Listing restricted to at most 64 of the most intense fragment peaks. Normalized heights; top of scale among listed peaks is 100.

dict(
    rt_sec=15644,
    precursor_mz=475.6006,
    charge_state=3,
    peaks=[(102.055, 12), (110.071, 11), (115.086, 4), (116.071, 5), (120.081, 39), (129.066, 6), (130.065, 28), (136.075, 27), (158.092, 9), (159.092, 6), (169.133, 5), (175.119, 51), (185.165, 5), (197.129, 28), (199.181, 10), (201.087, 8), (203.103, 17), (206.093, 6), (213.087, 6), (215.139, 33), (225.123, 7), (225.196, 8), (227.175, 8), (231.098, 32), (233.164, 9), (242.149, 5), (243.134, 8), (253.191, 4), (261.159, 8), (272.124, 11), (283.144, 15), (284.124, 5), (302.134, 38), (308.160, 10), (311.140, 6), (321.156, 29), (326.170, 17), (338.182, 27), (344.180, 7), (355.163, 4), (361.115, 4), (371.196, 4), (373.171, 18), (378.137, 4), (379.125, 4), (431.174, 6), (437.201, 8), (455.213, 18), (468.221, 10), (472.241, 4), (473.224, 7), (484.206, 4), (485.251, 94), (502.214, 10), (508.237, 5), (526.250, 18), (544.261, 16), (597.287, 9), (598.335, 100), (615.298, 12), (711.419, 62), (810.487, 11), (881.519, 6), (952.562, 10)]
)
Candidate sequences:
1. EITEAAVLLFYR - secure
PTMs: none
Theoretical neutral mass: 1423.7711 Da
Bonds covered: 10 of 11
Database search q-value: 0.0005
Labelled peaks: y4 598.335; y3 485.251; y5 711.419; y1 175.119; Imm-F 120.081; internal-TEA 302.134; a2 215.139; internal-TE 231.098; y2-17 321.156; y2 338.182; Imm-Y 136.075; b4-18 455.213; internal-TEAA 373.171; b5-18 526.250; b3-18 326.170; internal-TE-28 203.103; b5 544.261; internal-FY-28 283.144; b6 615.298; a1 102.055; internal-EAA 272.124; y6 810.487; internal-LL-28 199.181; y8 952.562; y3-17 468.221; b6-18 597.287; internal-LF-28 233.164; y1-17 158.092; internal-EA 201.087; b2 243.134; internal-LF 261.159; internal-LL 227.175; b4 473.224; b2-18 225.123; b3 344.180; internal-FY 311.140; y7 881.519; internal-TE-18 213.087; internal-TEA-18 284.124; internal-AAV 242.149

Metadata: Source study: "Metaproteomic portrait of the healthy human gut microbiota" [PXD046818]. Sample conditions: organism: human gut metagenome; material: feces; clinical group: healthy. enzyme=trypsin. These are HCD spectra acquired on orbitrap.